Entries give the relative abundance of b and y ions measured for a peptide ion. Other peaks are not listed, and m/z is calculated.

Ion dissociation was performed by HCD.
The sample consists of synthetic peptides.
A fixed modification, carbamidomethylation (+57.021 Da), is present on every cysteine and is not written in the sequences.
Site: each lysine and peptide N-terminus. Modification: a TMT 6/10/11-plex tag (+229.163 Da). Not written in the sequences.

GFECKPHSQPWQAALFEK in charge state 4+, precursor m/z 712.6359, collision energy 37
mz: 287.19, ab: 2.0, ion: b1
mz: 326.70, ab: 4.0, ion: y3++
mz: 376.28, ab: 59.0, ion: y1
mz: 434.26, ab: 3.0, ion: b2
mz: 438.91, ab: 13.0, ion: b7+++
mz: 467.92, ab: 19.0, ion: b8+++
mz: 505.32, ab: 71.0, ion: y2
mz: 510.60, ab: 58.0, ion: b9+++
mz: 518.31, ab: 1.0, ion: y7++
mz: 540.80, ab: 63.0, ion: b5++
mz: 542.95, ab: 24.0, ion: b10+++
mz: 563.30, ab: 7.0, ion: b3
mz: 589.33, ab: 6.0, ion: b6++
mz: 589.98, ab: 8.0, ion: y13+++
mz: 604.98, ab: 23.0, ion: b11+++
mz: 647.67, ab: 55.0, ion: b12+++
mz: 652.39, ab: 100.0, ion: y3
mz: 657.86, ab: 45.0, ion: b7++
mz: 671.35, ab: 35.0, ion: b13+++
mz: 695.02, ab: 7.0, ion: b14+++
mz: 701.37, ab: 34.0, ion: b8++
mz: 723.33, ab: 3.0, ion: b4
mz: 765.40, ab: 84.0, ion: b9++
mz: 813.93, ab: 6.0, ion: b10++
mz: 836.51, ab: 27.0, ion: y5
mz: 906.97, ab: 15.0, ion: b11++
mz: 907.55, ab: 25.0, ion: y6
mz: 971.00, ab: 9.0, ion: b12++
mz: 1006.51, ab: 7.0, ion: b13++
mz: 1035.60, ab: 6.0, ion: y7
mz: 1042.03, ab: 5.0, ion: b14++
mz: 1080.59, ab: 4.0, ion: b5
mz: 1221.68, ab: 1.0, ion: y8
mz: 1314.70, ab: 1.0, ion: b7
mz: 1318.74, ab: 1.0, ion: y9
mz: 1529.79, ab: 2.0, ion: b9

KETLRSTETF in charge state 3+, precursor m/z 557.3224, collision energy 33
mz: 166.09, ab: 100.0, ion: y1
mz: 267.13, ab: 61.9, ion: y2
mz: 294.22, ab: 25.0, ion: b1++
mz: 358.74, ab: 53.6, ion: b2++
mz: 409.26, ab: 15.5, ion: b3++
mz: 465.80, ab: 14.3, ion: b4++
mz: 543.86, ab: 3.6, ion: b5++
mz: 637.90, ab: 2.4, ion: b7++
mz: 702.42, ab: 26.2, ion: b8++
mz: 752.94, ab: 17.9, ion: b9++
mz: 853.44, ab: 2.4, ion: y7
mz: 954.49, ab: 8.3, ion: y8
mz: 1083.53, ab: 4.8, ion: y9

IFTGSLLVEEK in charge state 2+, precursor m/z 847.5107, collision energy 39
mz: 343.25, ab: 100.0, ion: b1
mz: 376.28, ab: 62.0, ion: y1
mz: 490.32, ab: 50.0, ion: b2
mz: 505.32, ab: 50.0, ion: y2
mz: 591.37, ab: 27.0, ion: b3
mz: 634.36, ab: 50.0, ion: y3
mz: 648.39, ab: 16.0, ion: b4
mz: 733.43, ab: 37.0, ion: y4
mz: 735.42, ab: 40.0, ion: b5
mz: 846.51, ab: 33.0, ion: y5
mz: 848.51, ab: 41.0, ion: b6
mz: 959.60, ab: 11.0, ion: y6
mz: 961.59, ab: 39.0, ion: b7
mz: 1046.63, ab: 10.0, ion: y7
mz: 1060.66, ab: 20.0, ion: b8
mz: 1103.65, ab: 21.0, ion: y8
mz: 1189.70, ab: 14.0, ion: b9
mz: 1204.70, ab: 20.0, ion: y9
mz: 1318.75, ab: 7.0, ion: b10
mz: 1351.77, ab: 31.0, ion: y10